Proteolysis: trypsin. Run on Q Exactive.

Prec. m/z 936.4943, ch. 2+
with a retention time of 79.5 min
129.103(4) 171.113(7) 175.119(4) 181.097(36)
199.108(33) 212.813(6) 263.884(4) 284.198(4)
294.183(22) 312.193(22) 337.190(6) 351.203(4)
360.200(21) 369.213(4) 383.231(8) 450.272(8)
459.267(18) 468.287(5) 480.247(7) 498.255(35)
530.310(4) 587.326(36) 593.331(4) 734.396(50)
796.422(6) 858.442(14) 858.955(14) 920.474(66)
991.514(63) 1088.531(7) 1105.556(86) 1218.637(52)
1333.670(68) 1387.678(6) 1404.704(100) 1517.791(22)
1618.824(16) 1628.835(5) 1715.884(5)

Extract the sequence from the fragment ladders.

From precursor m/z 936.4943 and charge 2+, the neutral mass comes to 1870.974 Da.

y ladder (C-terminus first), start = water + proton (19.018):
y1 175.119: +156.101 = R
y3 360.200: +185.081 = a mass that would fit A + N, or G + Q
y4 459.267: +99.067 = V
y5 530.310: +71.043 = A
y6 587.326: +57.016 = G
y7 734.396: +147.070 = F
y8 920.474: +186.078 = W
y9 991.514: +71.040 = A
y10 1105.556: +114.042 = N
y11 1218.637: +113.081 = L/I
y12 1333.670: +115.033 = D
y13 1404.704: +71.034 = A
y14 1517.791: +113.087 = L/I
y15 1618.824: +101.033 = T
y16 1715.884: +97.060 = P
The last y ion falls 156.10 short of MH+, which corresponds to a mass that would fit R, or G + V

From these steps alone: <156.10>PTLADLNAWFGAV<185.081>R. L = Leu or Ile.

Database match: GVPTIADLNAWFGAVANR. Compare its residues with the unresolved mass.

The gap of 156.10 is GV, calculated 156.090.
The gap of 185.081 is AN, calculated 185.080.
Peptide mass: 1870.969 Da (calculated).

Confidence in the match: 99%
Fragment ions: a2 129.103, internal AV 171.113, y1 175.119, internal PT-18 181.097, internal PT 199.108, internal PTI-18 294.183, internal PTI 312.193, b4-18 337.190, y3 360.200, internal PTIA 383.231, b5-18 450.272, y4 459.267, b5 468.287, internal PTIAD 498.255, y5 530.310, y6 587.326, y7 734.396, y16(2+) 858.442, y8 920.474, y9 991.514, y10-17 1088.531, y10 1105.556, y11 1218.637, y12 1333.670, y13-17 1387.678, y13 1404.704, y14 1517.791, y15 1618.824, y16 1715.884